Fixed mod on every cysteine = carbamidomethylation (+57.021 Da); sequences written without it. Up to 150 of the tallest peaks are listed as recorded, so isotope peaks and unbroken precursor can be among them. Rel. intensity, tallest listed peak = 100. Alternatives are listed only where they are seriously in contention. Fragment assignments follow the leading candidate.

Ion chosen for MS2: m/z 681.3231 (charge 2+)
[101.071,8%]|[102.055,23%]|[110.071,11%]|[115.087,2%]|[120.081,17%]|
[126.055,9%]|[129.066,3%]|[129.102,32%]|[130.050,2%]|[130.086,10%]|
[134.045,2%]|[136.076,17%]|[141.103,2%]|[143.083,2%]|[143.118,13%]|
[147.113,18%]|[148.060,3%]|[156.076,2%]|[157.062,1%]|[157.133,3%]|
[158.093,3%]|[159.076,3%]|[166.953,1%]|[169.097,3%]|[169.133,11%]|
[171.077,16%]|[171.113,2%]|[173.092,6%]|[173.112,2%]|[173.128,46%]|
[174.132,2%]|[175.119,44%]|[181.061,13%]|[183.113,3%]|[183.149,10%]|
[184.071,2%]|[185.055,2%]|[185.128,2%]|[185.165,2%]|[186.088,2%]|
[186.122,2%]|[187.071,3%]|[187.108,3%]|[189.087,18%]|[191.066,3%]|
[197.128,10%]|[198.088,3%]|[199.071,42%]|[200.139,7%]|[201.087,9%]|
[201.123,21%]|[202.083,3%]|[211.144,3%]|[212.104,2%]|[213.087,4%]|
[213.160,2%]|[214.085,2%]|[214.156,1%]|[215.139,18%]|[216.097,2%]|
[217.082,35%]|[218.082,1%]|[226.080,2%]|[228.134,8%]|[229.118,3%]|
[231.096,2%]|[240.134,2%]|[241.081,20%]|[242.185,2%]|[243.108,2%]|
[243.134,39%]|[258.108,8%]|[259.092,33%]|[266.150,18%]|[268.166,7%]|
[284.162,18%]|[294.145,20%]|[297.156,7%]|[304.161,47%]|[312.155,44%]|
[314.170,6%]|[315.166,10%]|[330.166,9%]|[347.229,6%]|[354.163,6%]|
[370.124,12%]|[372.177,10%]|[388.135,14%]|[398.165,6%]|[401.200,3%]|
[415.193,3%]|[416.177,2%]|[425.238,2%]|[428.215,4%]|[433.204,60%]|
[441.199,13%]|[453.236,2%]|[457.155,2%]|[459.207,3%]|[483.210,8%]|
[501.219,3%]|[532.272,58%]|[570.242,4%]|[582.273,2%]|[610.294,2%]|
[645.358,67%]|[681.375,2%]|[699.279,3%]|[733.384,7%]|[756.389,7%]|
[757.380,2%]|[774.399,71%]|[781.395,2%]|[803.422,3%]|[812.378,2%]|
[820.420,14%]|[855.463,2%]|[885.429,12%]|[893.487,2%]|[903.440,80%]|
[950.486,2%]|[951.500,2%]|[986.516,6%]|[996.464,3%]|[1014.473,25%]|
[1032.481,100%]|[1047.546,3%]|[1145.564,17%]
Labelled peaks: 175.119 y(1) | 304.161 y(2) | 433.204 y(3) | 532.272 y(4) | 645.358 y(5) | 774.399 y(6) | 903.440 y(7) | 1032.481 y(8) | 1145.564 y(9) | 217.082 b(2) | 330.166 b(3) | 459.207 b(4) | 158.093 y(1)-NH3 | 415.193 y(3)-H2O | 416.177 y(3)-NH3 | 756.389 y(6)-H2O | 885.429 y(7)-H2O | 1014.473 y(8)-H2O | 199.071 b(2)-H2O | 312.155 b(3)-H2O | 441.199 b(4)-H2O | 570.242 b(5)-H2O | 699.279 b(6)-H2O | 102.055 a(1) | 189.087 a(2) | 173.128 internal-SI-CO | 183.113 internal-SI-H2O | 185.165 internal-LV-CO | 201.123 internal-SI | 213.160 internal-LV | 215.139 internal-IE-CO | 229.118 internal-VE | 231.096 internal-EE-CO | 241.081 internal-EE-H2O | 243.134 internal-IE | 259.092 internal-EE | 354.163 internal-IEE-H2O | 370.124 internal-EEE-H2O | 372.177 internal-IEE | 388.135 internal-EEE | 501.219 internal-IEEE | 174.132 internal-SI-CO M+1
Sequence: ESIEEELVEER - 99%
Elemental formula: C56H92N14O25; Precursor error: -3.1 ppm; Explained intensity: 68%; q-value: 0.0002; Species: Verticillium dahliae; Observed mass: 1360.632 Da; Order not fixed by the main ion series: E1-S2

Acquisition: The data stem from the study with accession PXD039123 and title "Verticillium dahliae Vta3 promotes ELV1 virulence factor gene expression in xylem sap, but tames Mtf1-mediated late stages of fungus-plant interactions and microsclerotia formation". Source organism: Verticillium dahliae JR2. The sample: strain: JR2; material: mycelium; medium: potato dextrose medium; time: 5 days growth; extract: GFP-Trap pull-down eluate. Protein digestion was performed with trypsin. The instrument in this experiment was Q Exactive HF. Fragment m/z values are singly charged equivalents where a charge could be assigned, and as recorded otherwise.